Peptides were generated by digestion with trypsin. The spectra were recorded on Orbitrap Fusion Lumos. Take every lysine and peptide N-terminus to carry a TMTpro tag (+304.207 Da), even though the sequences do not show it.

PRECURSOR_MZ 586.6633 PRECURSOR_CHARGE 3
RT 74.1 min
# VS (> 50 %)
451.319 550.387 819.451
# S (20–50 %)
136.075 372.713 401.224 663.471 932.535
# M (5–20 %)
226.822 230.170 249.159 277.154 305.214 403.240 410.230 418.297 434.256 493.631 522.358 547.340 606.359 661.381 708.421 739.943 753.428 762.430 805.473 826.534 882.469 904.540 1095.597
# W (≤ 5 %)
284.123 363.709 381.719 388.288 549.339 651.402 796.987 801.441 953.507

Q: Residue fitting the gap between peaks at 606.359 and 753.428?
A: Gap: 147.069 | Match: phenylalanine (F) | Residue mass: 147.068

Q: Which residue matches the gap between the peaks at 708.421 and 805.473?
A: The difference is 97.052, which corresponds to proline (P), residue mass 97.053.

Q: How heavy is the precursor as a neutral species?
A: The neutral mass is 1756.968 Da, from (m/z − 1.00728) × 3.

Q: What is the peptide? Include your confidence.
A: LMGFEAPGEAK
Conf.: 99%
Other contenders: nothing close

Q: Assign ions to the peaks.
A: PGE internal = 284.123 | tag ion = 305.214 | y5++ = 403.240 | b1 = 418.297 | y1 = 451.319 | y2 = 522.358 | b2 = 549.339 | b3 = 606.359 | y3 = 651.402 | y4 = 708.421 | b4 = 753.428 | y5 = 805.473 | b5 = 882.469 | b6 = 953.507

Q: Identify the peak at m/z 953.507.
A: m/z 953.507 = b6; the first 6 residues (LMGFEA), charge 1+.